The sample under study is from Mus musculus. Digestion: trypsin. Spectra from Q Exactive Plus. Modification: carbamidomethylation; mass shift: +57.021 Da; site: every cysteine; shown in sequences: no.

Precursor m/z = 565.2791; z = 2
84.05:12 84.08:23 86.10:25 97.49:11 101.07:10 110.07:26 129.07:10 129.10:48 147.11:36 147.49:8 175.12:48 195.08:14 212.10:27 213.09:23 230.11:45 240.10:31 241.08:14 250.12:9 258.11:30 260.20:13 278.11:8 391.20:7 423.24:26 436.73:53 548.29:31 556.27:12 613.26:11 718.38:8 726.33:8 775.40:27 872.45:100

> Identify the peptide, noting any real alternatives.
QEPGSNQEIK
How sure: very strong, 99%

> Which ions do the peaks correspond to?
mz,ion
84.05,imm(E-H2O)
84.08,imm(K-NH3)
86.10,imm(L/I)
101.07,a1
129.10,y1-H2O
147.11,y1
230.11,a2
240.10,b2-H2O
241.08,b2-NH3
258.11,b2
260.20,y2
436.73,y8 2+
556.27,precursor-H2O 2+
613.26,b6
718.38,y6
775.40,y7
872.45,y8